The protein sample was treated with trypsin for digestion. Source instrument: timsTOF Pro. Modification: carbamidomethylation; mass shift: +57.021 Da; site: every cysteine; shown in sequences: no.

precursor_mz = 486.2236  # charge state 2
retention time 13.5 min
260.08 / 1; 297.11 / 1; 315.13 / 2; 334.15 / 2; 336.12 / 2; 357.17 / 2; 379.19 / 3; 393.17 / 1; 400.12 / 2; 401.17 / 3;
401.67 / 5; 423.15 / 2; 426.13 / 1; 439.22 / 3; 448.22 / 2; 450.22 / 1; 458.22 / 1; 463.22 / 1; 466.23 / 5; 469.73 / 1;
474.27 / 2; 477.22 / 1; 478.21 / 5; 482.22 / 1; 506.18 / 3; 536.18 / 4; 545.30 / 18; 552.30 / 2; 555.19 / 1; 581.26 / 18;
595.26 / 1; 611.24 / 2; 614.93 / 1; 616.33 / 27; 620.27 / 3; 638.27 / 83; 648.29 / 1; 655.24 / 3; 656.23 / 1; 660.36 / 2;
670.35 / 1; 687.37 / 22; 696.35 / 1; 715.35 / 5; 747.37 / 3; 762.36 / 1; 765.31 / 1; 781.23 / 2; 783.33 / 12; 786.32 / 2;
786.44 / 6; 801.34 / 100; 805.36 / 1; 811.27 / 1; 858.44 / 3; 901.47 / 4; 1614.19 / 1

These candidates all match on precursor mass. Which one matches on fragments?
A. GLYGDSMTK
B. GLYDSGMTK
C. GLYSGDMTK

A: GLYGDSMTK.

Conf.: 0.99
Ions assigned: internal YGD 336.12, y7 2+ 401.17, internal YGDS 423.15, y4-H2O 448.22, y4 466.23, prec-H2O 2+ 477.22, y5 581.26, y6-H2O 620.27, y6 638.27, y7-H2O 783.33, y7 801.34